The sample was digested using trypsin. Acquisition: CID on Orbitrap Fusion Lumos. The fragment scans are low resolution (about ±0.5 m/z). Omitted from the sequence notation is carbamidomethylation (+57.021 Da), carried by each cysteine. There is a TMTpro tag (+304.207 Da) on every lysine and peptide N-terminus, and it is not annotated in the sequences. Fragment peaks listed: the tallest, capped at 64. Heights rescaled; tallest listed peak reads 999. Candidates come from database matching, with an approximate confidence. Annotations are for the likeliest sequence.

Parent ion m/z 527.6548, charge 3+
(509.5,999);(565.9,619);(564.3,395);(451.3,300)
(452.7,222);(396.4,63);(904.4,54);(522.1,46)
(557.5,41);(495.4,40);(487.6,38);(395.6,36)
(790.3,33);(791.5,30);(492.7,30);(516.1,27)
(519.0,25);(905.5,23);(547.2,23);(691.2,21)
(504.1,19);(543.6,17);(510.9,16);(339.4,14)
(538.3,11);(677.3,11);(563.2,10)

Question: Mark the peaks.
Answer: 451.3 = y1 +K; 564.3 = y2 +L; 396.4 = y4(2+) +NI; 691.2 = b3 +EQE; 790.3 = b4 +V; 395.6 = b4(2+); 904.4 = b5 +N; 452.7 = b5(2+); 509.5 = b6(2+) +I; 565.9 = b7(2+) +L; 547.2 = y2-NH3; 905.5 = b5 isotope

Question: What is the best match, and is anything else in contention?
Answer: EQEVNILK 90%

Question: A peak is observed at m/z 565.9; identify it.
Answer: It is b7(2+) at m/z 565.9: the first 7 residues (EQEVNIL), charge 2+.

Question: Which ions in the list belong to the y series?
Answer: y1, y2 and y4.

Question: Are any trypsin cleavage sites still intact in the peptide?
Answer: Missed cleavages: none.